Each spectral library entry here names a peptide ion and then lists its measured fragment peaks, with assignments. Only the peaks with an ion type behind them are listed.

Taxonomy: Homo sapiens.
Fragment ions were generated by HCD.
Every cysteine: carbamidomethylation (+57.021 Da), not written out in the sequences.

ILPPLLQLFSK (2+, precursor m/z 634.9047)
120.081(10) [imm(F)]
129.102(6) [y1-H2O]
130.086(4) [y1-NH3]
147.113(7) [y1]
183.149(5) [internal-LP-CO]
195.113(1) [internal-PP]
199.180(18) [a2]
211.144(4) [internal-LP]
227.175(8) [b2]
234.145(7) [y2]
308.198(3) [internal-LPP]
355.236(1) [internal-LLQ]
381.213(1) [y3]
421.279(3) [b4]
473.292(17) [y8^2]
494.295(1) [y4]
521.819(100) [y9^2]
549.338(4) [internal-PPLLQ]
622.352(1) [y5]
662.418(4) [internal-PPLLQL]
735.437(4) [y6]
848.516(4) [y7]
945.575(14) [y8]
1042.630(17) [y9]
Probability correct: 99%